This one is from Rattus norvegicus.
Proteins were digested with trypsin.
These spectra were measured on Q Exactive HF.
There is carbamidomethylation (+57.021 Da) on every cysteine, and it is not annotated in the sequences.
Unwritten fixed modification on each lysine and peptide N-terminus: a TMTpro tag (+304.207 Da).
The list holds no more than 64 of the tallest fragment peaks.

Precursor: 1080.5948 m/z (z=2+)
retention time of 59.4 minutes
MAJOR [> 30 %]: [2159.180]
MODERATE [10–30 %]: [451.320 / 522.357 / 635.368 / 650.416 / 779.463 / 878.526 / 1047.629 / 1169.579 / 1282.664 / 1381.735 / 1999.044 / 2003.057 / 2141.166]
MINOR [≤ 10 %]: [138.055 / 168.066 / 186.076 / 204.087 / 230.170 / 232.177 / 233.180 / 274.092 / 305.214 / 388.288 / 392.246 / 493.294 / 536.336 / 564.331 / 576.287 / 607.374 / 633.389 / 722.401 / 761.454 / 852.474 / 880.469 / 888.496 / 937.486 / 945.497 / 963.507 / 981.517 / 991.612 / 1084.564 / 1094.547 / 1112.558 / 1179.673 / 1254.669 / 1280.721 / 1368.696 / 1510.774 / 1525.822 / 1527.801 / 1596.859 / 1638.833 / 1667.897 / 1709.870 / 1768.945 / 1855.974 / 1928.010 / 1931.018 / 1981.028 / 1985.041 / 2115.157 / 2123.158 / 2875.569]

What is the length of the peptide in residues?
The peptide is 16 residues long.

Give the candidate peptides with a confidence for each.
STAASGTTMGLVEQAK
Estimated confidence: 99%

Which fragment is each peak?
305.21 is cleaved tag | 392.25 is b1+ | 451.32 is y1+ | 493.29 is b2+ | 522.36 is y2+ | 536.34 is a3+ | 564.33 is b3+ | 607.37 is a4+ | 633.39 is y3-NH3+ | 635.37 is b4+ | 650.42 is y3+ | 722.40 is b5+ | 761.45 is y4-H2O+ | 779.46 is y4+ | 852.47 is a7+ | 878.53 is y5+ | 880.47 is b7+ | 963.51 is b8-H2O+ | 981.52 is b8+ | 991.61 is y6+ | 1084.56 is a9+ | 1094.55 is b9-H2O+ | 1112.56 is b9+ | 1169.58 is b10+ | 1179.67 is y8+ | 1254.67 is a11+ | 1280.72 is y9+ | 1282.66 is b11+ | 1381.74 is b12+ | 1510.77 is b13+ | 1525.82 is y12+ | 1596.86 is y13+ | 1638.83 is b14+ | 1667.90 is y14+ | 1709.87 is b15+ | 1768.95 is y15+

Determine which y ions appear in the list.
y1, y2, y3, y4, y5, y6, y8, y9, y12, y13, y14 and y15.

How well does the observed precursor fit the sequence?
With a calculated m/z of 1080.5949, the error comes to -0.1 ppm.

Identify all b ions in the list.
b1, b2, b3, b4, b5, b7, b8, b9, b10, b11, b12, b13, b14 and b15.

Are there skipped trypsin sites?
Missed sites: 0.